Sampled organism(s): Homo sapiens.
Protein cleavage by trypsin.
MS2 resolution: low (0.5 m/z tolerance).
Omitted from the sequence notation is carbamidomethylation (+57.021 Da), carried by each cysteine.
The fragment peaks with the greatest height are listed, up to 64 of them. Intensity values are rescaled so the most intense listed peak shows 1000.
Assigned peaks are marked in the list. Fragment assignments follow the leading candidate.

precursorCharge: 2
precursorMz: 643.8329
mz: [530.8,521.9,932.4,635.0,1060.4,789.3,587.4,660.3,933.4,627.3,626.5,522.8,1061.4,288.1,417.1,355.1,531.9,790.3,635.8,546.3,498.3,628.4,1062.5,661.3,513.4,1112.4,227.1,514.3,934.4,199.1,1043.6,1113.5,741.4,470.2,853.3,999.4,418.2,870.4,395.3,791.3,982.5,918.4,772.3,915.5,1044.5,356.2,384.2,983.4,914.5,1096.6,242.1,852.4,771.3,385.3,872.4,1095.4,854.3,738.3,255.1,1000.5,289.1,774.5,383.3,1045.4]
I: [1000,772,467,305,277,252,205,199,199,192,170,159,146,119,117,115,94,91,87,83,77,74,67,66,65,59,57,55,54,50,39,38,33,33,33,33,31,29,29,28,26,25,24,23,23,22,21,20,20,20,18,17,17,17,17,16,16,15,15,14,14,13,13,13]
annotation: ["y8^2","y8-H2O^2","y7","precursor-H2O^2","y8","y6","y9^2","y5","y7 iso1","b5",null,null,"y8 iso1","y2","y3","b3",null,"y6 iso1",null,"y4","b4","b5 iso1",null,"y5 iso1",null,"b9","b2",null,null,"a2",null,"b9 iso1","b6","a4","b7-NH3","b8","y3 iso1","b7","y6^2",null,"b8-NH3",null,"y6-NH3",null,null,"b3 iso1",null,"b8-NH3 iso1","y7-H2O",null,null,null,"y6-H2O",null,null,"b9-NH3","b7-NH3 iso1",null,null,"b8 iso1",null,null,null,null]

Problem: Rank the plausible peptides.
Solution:
1. LLQE[+14.0157]ENEELR 90%